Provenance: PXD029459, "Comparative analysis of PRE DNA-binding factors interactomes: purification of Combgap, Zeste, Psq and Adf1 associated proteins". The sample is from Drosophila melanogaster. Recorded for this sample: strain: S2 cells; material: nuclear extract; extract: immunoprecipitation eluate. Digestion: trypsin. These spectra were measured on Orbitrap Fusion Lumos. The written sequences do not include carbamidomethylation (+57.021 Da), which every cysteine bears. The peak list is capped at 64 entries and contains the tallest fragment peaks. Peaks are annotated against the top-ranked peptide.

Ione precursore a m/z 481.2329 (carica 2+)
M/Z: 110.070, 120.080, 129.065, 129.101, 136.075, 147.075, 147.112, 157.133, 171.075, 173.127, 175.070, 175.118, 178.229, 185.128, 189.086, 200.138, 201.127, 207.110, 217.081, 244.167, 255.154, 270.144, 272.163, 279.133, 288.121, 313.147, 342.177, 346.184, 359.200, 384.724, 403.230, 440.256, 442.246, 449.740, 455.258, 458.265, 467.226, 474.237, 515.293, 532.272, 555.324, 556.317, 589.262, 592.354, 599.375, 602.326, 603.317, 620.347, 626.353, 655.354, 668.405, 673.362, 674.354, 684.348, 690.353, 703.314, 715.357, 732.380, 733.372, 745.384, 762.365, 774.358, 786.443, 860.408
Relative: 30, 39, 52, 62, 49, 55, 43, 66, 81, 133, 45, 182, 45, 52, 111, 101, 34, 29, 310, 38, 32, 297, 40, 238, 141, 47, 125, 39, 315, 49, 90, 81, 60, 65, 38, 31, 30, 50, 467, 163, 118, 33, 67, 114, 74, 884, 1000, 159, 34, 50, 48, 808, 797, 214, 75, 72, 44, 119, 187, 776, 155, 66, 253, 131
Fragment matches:
175.118: y1
403.230: y3
532.272: y4
603.317: y5
674.354: y6
745.384: y7
860.408: y8
217.081: b2
288.121: b3
189.086: a2
First choice: TDAAAELDR, confident, 99%
Mods: none | Calculated monoisotopic mass: 960.4512 Da | Mass error: +0.0 ppm | Share of listed intensity explained: 36% | Bonds covered: 7 of 8 | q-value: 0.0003 | Observed mass: 960.451 Da